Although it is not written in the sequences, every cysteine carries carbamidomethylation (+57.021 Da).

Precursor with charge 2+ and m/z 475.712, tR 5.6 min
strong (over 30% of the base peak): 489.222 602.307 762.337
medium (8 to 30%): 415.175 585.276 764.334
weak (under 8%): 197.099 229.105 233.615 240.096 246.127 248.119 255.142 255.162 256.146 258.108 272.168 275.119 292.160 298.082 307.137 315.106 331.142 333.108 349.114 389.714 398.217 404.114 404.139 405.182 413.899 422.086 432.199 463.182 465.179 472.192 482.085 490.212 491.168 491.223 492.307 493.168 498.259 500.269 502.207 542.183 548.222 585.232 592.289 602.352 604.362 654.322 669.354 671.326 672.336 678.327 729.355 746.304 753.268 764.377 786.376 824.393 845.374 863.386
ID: STCLGCPR
Confidence in the match: very strong, 99%
Runners-up: none found
Modifications: only the fixed ones
Matched intensity: 62%
Cleavages seen: 6 of 7
Precursor neutral mass: 949.409 Da
Identified fragments: 255.14 is y2-NH3, 272.17 is y2, 331.14 is internal-CLG, 349.11 is b3, 415.18 is y3-NH3, 432.20 is y3, 472.19 is y4-NH3, 489.22 is y4, 491.17 is internal-CLGC, 585.28 is y5-NH3, 602.31 is y5, 762.34 is y6, 845.37 is y7-H2O, 863.39 is y7

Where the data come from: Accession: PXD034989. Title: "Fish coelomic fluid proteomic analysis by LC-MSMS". The protease used was trypsin. Instrument: timsTOF Pro.